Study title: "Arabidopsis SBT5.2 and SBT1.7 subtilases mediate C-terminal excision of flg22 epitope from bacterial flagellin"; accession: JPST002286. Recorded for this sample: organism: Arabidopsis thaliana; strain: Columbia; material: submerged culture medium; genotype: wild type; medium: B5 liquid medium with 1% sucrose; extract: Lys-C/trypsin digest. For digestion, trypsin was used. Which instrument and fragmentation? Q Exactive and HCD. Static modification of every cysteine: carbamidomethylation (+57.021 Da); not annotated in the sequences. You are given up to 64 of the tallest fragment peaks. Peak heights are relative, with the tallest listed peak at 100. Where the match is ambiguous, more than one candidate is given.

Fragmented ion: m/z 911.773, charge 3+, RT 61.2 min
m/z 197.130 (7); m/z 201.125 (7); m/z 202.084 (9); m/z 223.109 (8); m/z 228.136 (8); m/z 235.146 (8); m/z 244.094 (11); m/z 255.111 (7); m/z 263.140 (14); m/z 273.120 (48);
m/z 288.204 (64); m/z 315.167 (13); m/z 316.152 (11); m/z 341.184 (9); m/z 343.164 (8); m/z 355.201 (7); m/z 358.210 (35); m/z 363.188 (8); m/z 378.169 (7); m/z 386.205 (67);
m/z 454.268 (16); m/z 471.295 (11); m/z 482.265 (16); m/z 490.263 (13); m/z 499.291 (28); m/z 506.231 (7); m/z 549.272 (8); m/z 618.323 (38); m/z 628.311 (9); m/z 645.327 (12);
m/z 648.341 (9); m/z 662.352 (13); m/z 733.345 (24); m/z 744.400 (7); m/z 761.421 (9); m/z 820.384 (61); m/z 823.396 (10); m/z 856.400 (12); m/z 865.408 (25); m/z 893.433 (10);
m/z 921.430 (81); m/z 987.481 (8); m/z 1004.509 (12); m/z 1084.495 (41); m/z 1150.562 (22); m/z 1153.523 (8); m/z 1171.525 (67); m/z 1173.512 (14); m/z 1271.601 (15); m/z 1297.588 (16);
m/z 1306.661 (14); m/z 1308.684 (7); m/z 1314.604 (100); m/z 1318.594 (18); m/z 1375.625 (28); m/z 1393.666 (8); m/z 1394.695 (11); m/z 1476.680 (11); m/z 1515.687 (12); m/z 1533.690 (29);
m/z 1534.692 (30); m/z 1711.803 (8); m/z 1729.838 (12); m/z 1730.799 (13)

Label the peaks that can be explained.
y2: 288.204
y4: 490.263
y5: 618.323
y6: 733.345
y7: 820.384
y8: 921.430
y9: 1084.495
y10: 1171.525
y11: 1318.594
y12: 1375.625
y14: 1533.690
y16 2+: 865.408
b3: 273.120
b4: 386.205
b5: 499.291
b6: 662.352
b7: 761.421
b9: 1004.509
y10-H2O: 1153.523
y14-H2O: 1515.687
y16-H2O: 1711.803
y16-H2O 2+: 856.400
b3-H2O: 255.111
b5-NH3: 482.265
b6-NH3: 645.327
b7-NH3: 744.400
b9-NH3: 987.481
a4: 358.210
a5: 471.295
internal-PV: 197.130
internal-SN: 202.084
internal-NL: 228.136
internal-YV-CO: 235.146
internal-DQ: 244.094
internal-YV: 263.140
internal-SNL: 315.167
internal-SDL: 316.152
internal-VDQ: 343.164
internal-PVGT: 355.201
internal-YVD: 378.169
y14 M+1: 1534.692

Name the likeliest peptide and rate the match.
ASNLIYVDQPVGTGFSYTSDQSDLR, probability 99%

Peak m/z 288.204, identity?
The peak at m/z 288.204 is assigned to y2, which represents the last 2 residues (LR), charge 1+.

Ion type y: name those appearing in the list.
y2, y4, y5, y6, y7, y8, y9, y10, y11, y12, y14 and y16.

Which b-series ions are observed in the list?
b3, b4, b5, b6, b7 and b9.